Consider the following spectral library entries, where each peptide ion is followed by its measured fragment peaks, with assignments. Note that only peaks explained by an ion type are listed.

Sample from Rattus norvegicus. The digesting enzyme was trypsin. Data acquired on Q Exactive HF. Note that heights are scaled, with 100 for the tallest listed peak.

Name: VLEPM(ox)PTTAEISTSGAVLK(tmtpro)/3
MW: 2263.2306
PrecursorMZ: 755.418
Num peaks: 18
185.165 16 a2
213.160 18 b2
216.098 6 SGA internal
305.214 20 cleaved tag
342.202 8 b3
451.320 97 y1
500.235 9 PTTAE internal
564.404 100 y2
586.295 7 b5
613.318 6 PTTAEI internal
663.473 32 y3
734.516 9 y4
791.531 19 y5
878.563 9 y6
956.475 12 b9
1085.518 44 b10
1198.602 12 b11
1267.620 8 b12-H2O
Conf.: 0.85
Alternative assignments: VLEP(ox)MPTTAEISTSGAVLK(tmtpro) [0.10]

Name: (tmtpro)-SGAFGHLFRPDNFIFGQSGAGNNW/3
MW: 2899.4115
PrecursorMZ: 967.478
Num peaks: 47
110.071 8 Imm-H
120.081 11 Imm-F
159.091 20 Imm-W
172.071 3 GN internal
205.097 5 y1
229.093 3 NN internal
302.113 8 y2-NH3
319.140 8 y2
392.246 4 b1
520.305 6 b3
667.373 6 b4
724.395 12 b5
833.458 7 a6
861.453 8 b6
974.537 8 b7
1121.605 5 b8
1260.684 5 b9-NH3
1277.706 15 b9
1489.786 41 b11
1586.805 4 b12-NH3
1603.828 33 b12
1722.902 58 a13
1733.873 8 b13-NH3
1750.896 97 b13
1835.986 40 a14
1845.961 8 b14-H2O
1863.980 100 b14
1983.054 15 a15
1994.028 3 b15-NH3
2011.049 53 b15
2050.053 3 b16-H2O
2068.071 39 b16
2168.136 18 a17
2178.114 4 b17-H2O
2196.129 43 b17
2265.149 16 b18-H2O
2283.162 12 b18
2322.167 12 b19-H2O
2340.183 21 b19
2383.225 9 a20
2393.201 3 b20-H2O
2411.220 11 b20
2468.244 6 b21
2564.261 3 b22-H2O
2582.284 8 b22
2679.285 4 b23-NH3
2696.313 7 b23
Conf.: 0.99

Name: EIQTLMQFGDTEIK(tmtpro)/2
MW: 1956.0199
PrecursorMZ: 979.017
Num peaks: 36
120.081 4 Imm-F
212.103 29 QT-H2O internal
215.139 26 a2
225.123 10 b2-H2O
230.113 16 QT internal
242.150 7 IQ internal
243.134 8 b2
260.106 13 MQ internal
305.214 10 cleaved tag
343.197 12 a3
353.182 28 b3-H2O
371.191 30 b3
451.320 92 y1
454.230 68 b4-H2O
472.239 35 b4
557.330 6 a5
564.404 51 y2
567.314 33 b5-H2O
585.324 11 b5
675.436 6 y3-H2O
693.447 27 y3
698.354 6 b6-H2O
716.364 6 b6
794.494 58 y4
909.521 23 y5
948.534 9 y6-H2O
966.543 100 y6
1095.606 7 y7-H2O
1113.613 85 y7
1223.659 8 y8-H2O
1224.647 33 y8-NH3
1241.670 33 y8
1354.702 6 y9-H2O
1372.711 48 y9
1485.795 11 y10
1586.843 7 y11
Conf.: 0.99